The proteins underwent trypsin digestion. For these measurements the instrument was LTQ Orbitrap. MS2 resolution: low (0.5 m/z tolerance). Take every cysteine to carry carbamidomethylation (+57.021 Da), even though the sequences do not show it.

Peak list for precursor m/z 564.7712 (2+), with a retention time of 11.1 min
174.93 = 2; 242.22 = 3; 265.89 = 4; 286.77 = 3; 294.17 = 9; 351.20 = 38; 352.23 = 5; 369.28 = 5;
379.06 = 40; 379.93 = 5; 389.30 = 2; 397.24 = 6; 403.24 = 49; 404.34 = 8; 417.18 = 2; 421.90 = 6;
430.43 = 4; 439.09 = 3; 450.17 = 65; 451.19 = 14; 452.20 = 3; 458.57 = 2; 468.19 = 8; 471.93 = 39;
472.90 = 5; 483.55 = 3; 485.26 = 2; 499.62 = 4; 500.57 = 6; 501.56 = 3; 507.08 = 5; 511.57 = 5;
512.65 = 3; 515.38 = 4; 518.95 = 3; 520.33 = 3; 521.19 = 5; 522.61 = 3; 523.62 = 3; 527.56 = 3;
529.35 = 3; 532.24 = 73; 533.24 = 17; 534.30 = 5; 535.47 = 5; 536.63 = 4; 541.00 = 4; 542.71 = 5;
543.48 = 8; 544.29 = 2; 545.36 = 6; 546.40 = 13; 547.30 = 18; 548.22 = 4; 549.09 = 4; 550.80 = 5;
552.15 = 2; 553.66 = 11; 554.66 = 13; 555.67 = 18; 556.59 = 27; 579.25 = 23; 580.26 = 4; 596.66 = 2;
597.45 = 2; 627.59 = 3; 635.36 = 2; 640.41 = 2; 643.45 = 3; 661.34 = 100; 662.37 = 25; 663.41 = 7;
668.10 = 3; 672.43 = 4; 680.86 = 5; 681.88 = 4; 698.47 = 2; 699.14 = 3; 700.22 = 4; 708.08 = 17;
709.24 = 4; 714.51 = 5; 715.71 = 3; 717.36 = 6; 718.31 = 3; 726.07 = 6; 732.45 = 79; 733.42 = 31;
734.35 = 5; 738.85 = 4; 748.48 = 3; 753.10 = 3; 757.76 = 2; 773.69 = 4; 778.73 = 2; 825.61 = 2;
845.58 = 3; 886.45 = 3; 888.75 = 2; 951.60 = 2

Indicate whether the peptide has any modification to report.
No reportable modification.

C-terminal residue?
The residue is arginine (R).

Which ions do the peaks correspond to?
- y3, 403.24
- y4, 532.24
- y5, 661.34
- y6, 732.45
- y8++, 471.93
- b4, 397.24
- b5, 468.19
- b5-H2O, 450.17
- b6-H2O, 579.25
- a4, 369.28
- precursor-H2O++, 555.67
- precursor-NH3++, 556.59
- y3 iso1, 404.34
- b5-H2O iso1, 451.19
- y4 iso1, 533.24
- b6-H2O iso1, 580.26
- y5 iso1, 662.37
- y6 iso1, 733.42

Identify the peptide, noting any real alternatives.
EGPLAEEPMR (confidence 99%)

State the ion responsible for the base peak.
The peak at m/z 661.34 comes from y5, that is, the last 5 residues (EEPMR), charge 1+.